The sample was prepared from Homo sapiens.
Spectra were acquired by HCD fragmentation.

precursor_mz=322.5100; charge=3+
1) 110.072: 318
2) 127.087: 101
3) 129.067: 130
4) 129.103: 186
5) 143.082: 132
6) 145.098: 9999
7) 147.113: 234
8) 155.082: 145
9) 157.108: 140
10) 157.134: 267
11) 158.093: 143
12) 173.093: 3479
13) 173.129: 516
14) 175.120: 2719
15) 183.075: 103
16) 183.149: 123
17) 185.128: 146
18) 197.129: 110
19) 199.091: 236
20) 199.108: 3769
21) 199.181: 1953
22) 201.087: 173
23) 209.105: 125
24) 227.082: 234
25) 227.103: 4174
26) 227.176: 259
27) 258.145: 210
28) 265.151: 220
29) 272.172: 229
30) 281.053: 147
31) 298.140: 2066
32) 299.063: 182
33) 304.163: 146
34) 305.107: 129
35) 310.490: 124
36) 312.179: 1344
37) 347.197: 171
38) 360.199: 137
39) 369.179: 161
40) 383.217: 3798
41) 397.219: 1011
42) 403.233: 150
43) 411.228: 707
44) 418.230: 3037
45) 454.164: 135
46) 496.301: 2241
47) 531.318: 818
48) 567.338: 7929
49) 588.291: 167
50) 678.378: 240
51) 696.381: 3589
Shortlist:
* TAPEAIAHR	99%
PTMs: none
Theoretical neutral mass: 964.5090 Da
Intensity explained: 83%
Bond coverage: 7 of 8
Protein match: Ephrin type-A receptor 1 (EPHA1, P21709)
Position in protein: 793-801
Organism: Homo sapiens
Precursor neutral mass: 964.508 Da
Peak annotations: 110.072 immonium H, 145.098 a2, 155.082 b2-H2O, 157.108 y1-H2O, 157.134 internal-AI-CO, 158.093 y1-NH3, 173.093 b2, 175.120 y1, 183.075 internal-EA-H2O, 185.128 internal-AI, 199.108 internal-PE-CO, 201.087 internal-EA, 209.105 internal-AH, 227.103 internal-PE, 265.151 y7^3+, 298.140 internal-APE, 312.179 y2, 369.179 internal-APEA, 383.217 y3, 397.219 y7^2+, 411.228 internal-PEAI, 496.301 y4, 567.338 y5, 696.381 y6